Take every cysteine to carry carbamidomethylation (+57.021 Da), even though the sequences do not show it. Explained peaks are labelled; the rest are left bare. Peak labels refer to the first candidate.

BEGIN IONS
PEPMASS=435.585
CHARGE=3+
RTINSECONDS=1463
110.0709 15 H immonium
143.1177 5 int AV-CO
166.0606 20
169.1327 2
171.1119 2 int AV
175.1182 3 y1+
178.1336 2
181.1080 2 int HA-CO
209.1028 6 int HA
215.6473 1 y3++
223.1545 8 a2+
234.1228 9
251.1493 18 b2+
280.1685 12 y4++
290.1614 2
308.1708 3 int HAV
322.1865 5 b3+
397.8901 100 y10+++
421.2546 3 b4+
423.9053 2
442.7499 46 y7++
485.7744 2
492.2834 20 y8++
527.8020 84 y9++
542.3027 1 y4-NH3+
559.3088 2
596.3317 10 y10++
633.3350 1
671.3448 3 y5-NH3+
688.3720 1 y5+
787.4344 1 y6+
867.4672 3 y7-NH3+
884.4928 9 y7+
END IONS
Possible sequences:
1. IHAVPVEERVR (confident, 99%)
Chemical formula: C57H97N19O16; Monoisotopic mass: 1303.7361 Da; Explained intensity: 90%; Organism: Homo sapiens; Measured neutral mass: 1303.733 Da; Order not shown by the fragments: R9-V10

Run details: Source organism: Homo sapiens. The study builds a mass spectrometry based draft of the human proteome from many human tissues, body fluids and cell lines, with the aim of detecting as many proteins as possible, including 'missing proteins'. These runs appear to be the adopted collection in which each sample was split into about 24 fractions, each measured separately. Fragmentation: HCD.